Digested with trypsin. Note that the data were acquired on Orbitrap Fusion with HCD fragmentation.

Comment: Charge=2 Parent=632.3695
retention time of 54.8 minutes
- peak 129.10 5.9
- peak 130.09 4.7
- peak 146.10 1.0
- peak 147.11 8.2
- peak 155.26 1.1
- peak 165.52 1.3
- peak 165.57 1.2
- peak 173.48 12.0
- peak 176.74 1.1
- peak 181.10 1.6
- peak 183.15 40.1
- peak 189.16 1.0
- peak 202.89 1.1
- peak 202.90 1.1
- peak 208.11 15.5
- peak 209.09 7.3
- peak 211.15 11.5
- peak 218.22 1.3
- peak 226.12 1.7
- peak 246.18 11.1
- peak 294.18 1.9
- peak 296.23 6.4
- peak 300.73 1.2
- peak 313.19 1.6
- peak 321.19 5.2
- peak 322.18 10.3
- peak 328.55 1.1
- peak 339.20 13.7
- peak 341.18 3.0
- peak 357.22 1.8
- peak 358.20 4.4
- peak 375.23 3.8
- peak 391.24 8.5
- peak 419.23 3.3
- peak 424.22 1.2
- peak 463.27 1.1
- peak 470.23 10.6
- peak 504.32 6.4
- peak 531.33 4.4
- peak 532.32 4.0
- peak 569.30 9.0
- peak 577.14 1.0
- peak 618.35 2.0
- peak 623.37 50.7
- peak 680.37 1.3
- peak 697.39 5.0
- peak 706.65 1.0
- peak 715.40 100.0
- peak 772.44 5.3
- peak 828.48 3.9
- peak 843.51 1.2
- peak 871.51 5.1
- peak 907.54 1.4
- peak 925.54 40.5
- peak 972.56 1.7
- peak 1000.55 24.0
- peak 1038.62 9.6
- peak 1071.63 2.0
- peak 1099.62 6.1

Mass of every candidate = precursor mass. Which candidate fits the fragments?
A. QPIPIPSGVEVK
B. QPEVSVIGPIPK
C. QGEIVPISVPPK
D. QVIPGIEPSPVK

QPIPIPSGVEVK, labeled A. b and y ions matched to peaks: 12 for A, 3 for B, 1 for C and 2 for D.

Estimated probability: 99%
Ions assigned: 129.10 y1-H2O; 130.09 y1-NH3; 147.11 y1; 183.15 internal PI-CO; 208.11 b2-H2O; 209.09 b2-NH3; 211.15 internal PI; 226.12 b2; 246.18 y2; 321.19 b3-H2O; 322.18 b3-NH3; 339.20 b3; 341.18 internal PSGV; 357.22 y3-H2O; 358.20 y7²⁺; 375.23 y3; 419.23 b4-NH3; 463.27 y9²⁺; 470.23 internal PSGVE; 531.33 b5-H2O; 532.32 b5-NH3; 569.30 internal PSGVEV; 618.35 y6; 623.37 p-H2O²⁺; 697.39 y7-H2O; 715.40 y7; 772.44 b8-H2O; 828.48 y8; 871.51 b9-H2O; 907.54 y9-H2O; 925.54 y9; 1000.55 b10-H2O; 1038.62 y10; 1099.62 b11-H2O